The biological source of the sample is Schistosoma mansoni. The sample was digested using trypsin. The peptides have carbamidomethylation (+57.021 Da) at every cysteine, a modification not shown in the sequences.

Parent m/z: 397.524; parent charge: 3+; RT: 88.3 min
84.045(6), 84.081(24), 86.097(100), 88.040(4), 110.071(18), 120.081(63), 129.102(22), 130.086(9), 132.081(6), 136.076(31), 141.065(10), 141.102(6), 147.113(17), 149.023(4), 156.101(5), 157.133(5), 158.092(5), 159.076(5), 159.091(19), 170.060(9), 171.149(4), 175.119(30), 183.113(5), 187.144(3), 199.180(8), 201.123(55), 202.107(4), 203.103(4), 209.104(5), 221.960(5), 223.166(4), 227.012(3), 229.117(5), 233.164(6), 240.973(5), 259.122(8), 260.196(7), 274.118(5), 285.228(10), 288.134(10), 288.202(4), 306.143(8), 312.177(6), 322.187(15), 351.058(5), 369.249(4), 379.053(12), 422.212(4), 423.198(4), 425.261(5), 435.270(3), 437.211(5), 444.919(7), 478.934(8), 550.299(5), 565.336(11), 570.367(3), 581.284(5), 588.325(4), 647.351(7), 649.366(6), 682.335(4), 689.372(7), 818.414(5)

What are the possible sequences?
ADWETYLHR
ID confidence: 99%

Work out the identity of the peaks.
84.05 → imm. E-H2O
86.10 → imm. L/I
88.04 → imm. D
110.07 → imm. H
136.08 → imm. Y
158.09 → y(1)-NH3
159.08 → a(2)
159.09 → imm. W
175.12 → y(1)
312.18 → y(2)
425.26 → y(3)
588.33 → y(4)
689.37 → y(5)
818.41 → y(6)

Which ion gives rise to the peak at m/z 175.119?
The peak at m/z 175.119 is y(1): the last residue (R), charge 1+.

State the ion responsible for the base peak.
Peak at m/z 86.097, assigned imm. L/I: the immonium ion of leucine or isoleucine.

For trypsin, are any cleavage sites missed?
None were missed.